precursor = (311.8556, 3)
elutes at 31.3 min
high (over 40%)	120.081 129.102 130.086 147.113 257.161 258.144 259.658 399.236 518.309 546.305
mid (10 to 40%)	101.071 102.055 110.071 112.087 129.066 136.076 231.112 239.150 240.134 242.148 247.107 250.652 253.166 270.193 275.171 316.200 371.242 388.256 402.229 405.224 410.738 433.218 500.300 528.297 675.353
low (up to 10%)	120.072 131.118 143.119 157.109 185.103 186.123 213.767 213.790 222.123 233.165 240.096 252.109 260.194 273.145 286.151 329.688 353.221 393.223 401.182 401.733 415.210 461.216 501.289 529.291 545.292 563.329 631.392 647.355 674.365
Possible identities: {"IREFIQK": "near certain"}
Mods: none; Chemical formula: C43H72N12O11; Theoretical neutral mass: 932.5444 Da; Error: +0.7 ppm; Explained intensity: 69%; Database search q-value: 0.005; Precursor neutral mass: 932.545 Da; Order not shown by the fragments: none
Fragment annotation: 147.113 y1, 275.171 y2, 388.256 y3, 410.738 y6^2+, 270.193 b2, 399.236 b3, 546.305 b4, 129.102 y1-H2O, 130.086 y1-NH3, 257.161 y2-H2O, 258.144 y2-NH3, 401.733 y6-H2O^2+, 402.229 y6-NH3^2+, 253.166 b2-NH3, 528.297 b4-H2O, 371.242 a3, 518.309 a4, 242.148 internal IQ, 286.151 internal RE, 415.210 internal REF-H2O, 433.218 internal REF, 101.071 Q immonium, 102.055 E immonium, 112.087 R-NH3 immonium, 120.081 F immonium

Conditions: The sample was taken from Mus musculus. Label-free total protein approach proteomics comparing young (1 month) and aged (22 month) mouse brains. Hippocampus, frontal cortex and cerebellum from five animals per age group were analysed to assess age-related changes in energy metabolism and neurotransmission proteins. The sample: strain: C57BL/10J; extract: SDS lysate, MED FASP LysC and trypsin digest. Digested with trypsin. The measurements used Q Exactive HF as the mass spectrometer and HCD for fragmentation.